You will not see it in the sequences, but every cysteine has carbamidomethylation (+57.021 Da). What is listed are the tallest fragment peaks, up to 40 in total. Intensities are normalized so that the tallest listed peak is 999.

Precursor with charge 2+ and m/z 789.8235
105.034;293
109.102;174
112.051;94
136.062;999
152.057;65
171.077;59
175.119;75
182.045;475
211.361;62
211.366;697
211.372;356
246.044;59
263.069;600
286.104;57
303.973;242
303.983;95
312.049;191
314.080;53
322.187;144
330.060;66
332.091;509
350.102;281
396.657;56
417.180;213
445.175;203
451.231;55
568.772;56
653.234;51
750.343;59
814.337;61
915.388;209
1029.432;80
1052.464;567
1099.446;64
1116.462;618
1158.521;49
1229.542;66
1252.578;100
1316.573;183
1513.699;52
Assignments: 175.119 y1 +R, 322.187 y2 +F, 451.231 y3 +E, 814.337 y6 +TM[Oxidation]D, 915.388 y7 +T, 1029.432 y8 +N, 1116.462 y9 +S, 1229.542 y10 +I, 1316.573 y11 +S, 263.069 b2 +DM[Oxidation], 350.102 b3 +S, 750.343 y6-CH4SO, 1052.464 y9-CH4SO, 1252.578 y11-CH4SO, 286.104 b3-CH4SO, 332.091 b3-H2O, 445.175 b4-H2O
Call: DM[Oxidation]SISNTTM[Oxidation]DEFR (0.99)
Theoretical neutral mass: 1577.6338 Da
Mass error: -0.8 ppm
Intensity explained: 46%
Bonds covered: 9 of 12
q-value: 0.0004

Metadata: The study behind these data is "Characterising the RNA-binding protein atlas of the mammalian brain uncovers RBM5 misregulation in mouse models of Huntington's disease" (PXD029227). The specimen is from Mus musculus. The sample: material: brain hemisphere dissociated cells; genotype: wild type (R6/2 littermate); treatment: not cross-linked; extract: oligo(dT) pull-down of RNA-bound peptides; method: Q Exactive HF, C18 nanoLC, DDA. Cleaved with trypsin. Ions fragmented via HCD.